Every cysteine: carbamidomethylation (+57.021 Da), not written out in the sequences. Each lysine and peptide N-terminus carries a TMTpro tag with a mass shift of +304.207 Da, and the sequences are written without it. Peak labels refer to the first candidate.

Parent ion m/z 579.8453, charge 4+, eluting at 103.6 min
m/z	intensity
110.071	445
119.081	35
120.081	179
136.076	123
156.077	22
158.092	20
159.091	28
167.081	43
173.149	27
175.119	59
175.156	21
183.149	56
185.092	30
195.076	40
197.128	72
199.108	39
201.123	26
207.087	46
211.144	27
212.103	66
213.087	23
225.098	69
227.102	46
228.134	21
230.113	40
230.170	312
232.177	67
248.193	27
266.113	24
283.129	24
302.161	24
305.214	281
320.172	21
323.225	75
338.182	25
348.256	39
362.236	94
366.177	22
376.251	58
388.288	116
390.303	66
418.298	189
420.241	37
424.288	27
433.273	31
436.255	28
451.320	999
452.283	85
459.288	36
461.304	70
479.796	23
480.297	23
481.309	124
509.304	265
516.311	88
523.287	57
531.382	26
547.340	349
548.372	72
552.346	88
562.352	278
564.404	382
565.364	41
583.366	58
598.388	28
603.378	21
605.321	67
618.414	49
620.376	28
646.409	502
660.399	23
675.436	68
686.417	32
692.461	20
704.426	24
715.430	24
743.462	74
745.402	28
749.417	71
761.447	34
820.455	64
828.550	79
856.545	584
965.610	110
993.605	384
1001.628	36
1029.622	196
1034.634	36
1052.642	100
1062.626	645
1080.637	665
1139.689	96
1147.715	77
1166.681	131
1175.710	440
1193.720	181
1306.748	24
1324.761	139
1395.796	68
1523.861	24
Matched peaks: 451.320 (y1 +K), 564.404 (y2 +L), 692.461 (y3 +Q), 418.298 (b1 +I), 547.340 (b2 +E), 646.409 (b3 +V), 743.462 (b4 +P), 856.545 (b5 +L), 993.605 (b6 +H), 1080.637 (b7 +S), 1193.720 (b8 +L), 1324.761 (b9 +M), 1395.796 (b10 +A), 1523.861 (b11 +Q), 675.436 (y3-NH3), 452.283 (y5-H2O²⁺), 1062.626 (b7-H2O), 1175.710 (b8-H2O), 1306.748 (b9-H2O), 390.303 (a1), 618.414 (a3), 828.550 (a5), 965.610 (a6), 1052.642 (a7), 183.149 (internal-PL-CO), 197.128 (internal-VP), 201.123 (internal-SL), 207.087 (internal-HS-H2O), 211.144 (internal-PL), 212.103 (internal-QT-H2O), 225.098 (internal-HS), 230.113 (internal-QT), 320.172 (internal-LHS-H2O), 338.182 (internal-LHS), 110.071 (immonium H), 305.214 (whole tag)
Proposed peptides: {"IEVPLHSLMAQTQLK": "99%"}
Mods: only the fixed ones
Formula: C92[13C]14H180N22[15N]4O28S
Theoretical neutral mass: 2315.3532 Da
Error: -0.5 ppm
Bonds covered: 14 of 14
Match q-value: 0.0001
Neutral mass: 2315.352 Da
Residues the ladder does not order: none

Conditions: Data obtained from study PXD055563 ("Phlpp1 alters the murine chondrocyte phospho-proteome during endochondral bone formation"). organism=Mus musculus. The sample: material: chondrocytes; extract: total protein (unenriched); fraction: 08. The sample was digested using trypsin. Acquisition was done on Orbitrap Fusion Lumos.